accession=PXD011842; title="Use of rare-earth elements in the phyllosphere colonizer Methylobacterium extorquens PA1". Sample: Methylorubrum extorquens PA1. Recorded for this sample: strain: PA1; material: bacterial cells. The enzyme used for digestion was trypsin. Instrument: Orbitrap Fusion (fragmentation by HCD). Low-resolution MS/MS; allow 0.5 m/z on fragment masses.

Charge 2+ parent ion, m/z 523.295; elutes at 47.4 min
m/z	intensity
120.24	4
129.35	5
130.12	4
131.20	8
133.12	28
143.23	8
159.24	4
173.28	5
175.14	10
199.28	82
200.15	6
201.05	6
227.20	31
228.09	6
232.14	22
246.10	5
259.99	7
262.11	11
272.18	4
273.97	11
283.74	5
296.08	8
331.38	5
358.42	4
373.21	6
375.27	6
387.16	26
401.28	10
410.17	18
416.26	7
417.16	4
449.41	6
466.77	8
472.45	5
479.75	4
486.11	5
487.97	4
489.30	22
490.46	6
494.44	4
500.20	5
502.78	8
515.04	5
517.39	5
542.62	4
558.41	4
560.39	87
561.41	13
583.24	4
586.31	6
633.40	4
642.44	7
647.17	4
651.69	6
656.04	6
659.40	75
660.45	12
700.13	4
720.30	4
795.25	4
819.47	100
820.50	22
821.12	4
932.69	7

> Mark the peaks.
{"819.47": "y7", "560.39": "y5", "199.28": "a2", "659.40": "y6", "227.20": "b2", "387.16": "b3", "489.30": "y4", "820.50": "y7 M+1", "410.17": "y7++", "561.41": "y5 M+1", "660.45": "y6 M+1", "262.11": "y2", "175.14": "y1", "401.28": "y7-H2O++", "466.77": "y8++", "642.44": "y6-NH3", "490.46": "y4 M+1", "375.27": "y3"}

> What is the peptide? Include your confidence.
ILC(cam)VANLSR 99%